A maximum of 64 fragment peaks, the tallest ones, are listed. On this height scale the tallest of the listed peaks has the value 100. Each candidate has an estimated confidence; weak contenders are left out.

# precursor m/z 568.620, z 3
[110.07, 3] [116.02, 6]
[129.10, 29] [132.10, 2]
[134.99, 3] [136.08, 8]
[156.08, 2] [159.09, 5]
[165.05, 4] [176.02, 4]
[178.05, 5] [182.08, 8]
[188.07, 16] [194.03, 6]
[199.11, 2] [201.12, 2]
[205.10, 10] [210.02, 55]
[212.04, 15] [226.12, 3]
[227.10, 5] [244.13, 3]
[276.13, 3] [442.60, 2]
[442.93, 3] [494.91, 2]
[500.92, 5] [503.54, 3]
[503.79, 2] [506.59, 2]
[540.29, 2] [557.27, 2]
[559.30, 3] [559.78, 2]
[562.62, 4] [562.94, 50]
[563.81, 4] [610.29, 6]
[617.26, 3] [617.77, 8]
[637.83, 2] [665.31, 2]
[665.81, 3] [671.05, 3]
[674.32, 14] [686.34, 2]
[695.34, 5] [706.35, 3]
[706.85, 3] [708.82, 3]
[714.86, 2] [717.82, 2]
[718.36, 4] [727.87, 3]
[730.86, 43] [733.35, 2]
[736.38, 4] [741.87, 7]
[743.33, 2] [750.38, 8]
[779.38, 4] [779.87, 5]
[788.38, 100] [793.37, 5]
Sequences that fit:
- KDLQSREETRNAAW 0.99
PTMs: none
Elemental formula: C71H114N24O25
Calculated monoisotopic mass: 1702.8387 Da
Explained intensity: 53%
Bond coverage: 7 of 13
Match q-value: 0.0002
Protein's organism: Homo sapiens
Measured neutral mass: 1702.838 Da
Matched peaks:
mz,ion
159.09,imm. W
205.10,y1
226.12,b2-H2O
227.10,b2-NH3
244.13,b2
276.13,y2
562.62,p-H2O 3+
562.94,p-NH3 3+
610.29,y10 2+
665.31,y11-H2O 2+
665.81,y11-NH3 2+
674.32,y11 2+
706.35,b12-NH3 2+
706.85,b12-NH3 2+ isotope
714.86,b12 2+
718.36,y6
730.86,y12 2+
741.87,b13-NH3 2+
750.38,b13 2+
779.38,y13-H2O 2+
779.87,y13-NH3 2+
788.38,y13 2+

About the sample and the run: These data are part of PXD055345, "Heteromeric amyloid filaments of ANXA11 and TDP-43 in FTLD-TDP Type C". In terms of species, the sample is from Homo sapiens. Conditions of this sample: material: prefrontal cortex, sarkosyl-insoluble filament extract; clinical group: FTLD-TDP type C; extract: sarkosyl-insoluble, chymotrypsin digest; fraction: 1. Digestion: chymotrypsin. MS instrument: Q Exactive Plus | fragmentation: HCD.